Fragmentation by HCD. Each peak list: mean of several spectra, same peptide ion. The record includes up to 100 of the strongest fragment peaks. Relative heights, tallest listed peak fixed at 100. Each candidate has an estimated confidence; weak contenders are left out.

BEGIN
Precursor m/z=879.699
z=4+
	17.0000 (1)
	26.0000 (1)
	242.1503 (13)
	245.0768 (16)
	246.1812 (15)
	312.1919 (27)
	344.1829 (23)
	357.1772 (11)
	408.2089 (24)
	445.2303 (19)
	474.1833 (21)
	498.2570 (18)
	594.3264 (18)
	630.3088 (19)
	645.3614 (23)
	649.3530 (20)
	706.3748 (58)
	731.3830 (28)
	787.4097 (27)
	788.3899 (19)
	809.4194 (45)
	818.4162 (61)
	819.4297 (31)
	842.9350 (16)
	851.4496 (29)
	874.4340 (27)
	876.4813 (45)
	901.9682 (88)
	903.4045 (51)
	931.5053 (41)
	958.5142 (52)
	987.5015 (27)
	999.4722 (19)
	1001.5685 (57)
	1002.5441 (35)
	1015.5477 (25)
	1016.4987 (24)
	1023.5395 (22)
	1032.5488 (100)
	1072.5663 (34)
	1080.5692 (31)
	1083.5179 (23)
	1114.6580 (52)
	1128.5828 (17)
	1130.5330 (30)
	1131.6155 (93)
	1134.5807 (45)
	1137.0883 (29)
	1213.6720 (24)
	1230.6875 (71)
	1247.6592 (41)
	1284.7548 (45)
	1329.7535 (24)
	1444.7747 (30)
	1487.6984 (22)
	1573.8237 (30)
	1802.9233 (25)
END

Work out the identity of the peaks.
246.1812	y2
594.3264	y5
731.3830	y6
818.4162	y7
931.5053	y8
1032.5488	y9
1131.6155	y10
1230.6875	y11
1329.7535	y12
1444.7747	y13
1573.8237	y14
787.4097	y14 2+
851.4496	y15 2+
1802.9233	y16
901.9682	y16 2+
958.5142	y17 2+
1072.5663	y19 2+
1137.0883	y20 2+
344.1829	b3
445.2303	b4
630.3088	b6
903.4045	b9
1016.4987	b10
1130.5330	b11
1487.6984	b14
1213.6720	y11-NH3
842.9350	y15-NH3 2+
1128.5828	y20-NH3 2+
498.2570	b5-H2O
999.4722	b10-NH3
245.0768	int ED
357.1772	int NLE
474.1833	int TQED
819.4297	y7 M+1

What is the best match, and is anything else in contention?
1. TEITANSADINLEDLITQEDVVVTLSHQGYVK: 0.99

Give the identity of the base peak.
The ion y9 gives the peak at m/z 1032.5488; it corresponds to the last 9 residues (TLSHQGYVK), charge 1+.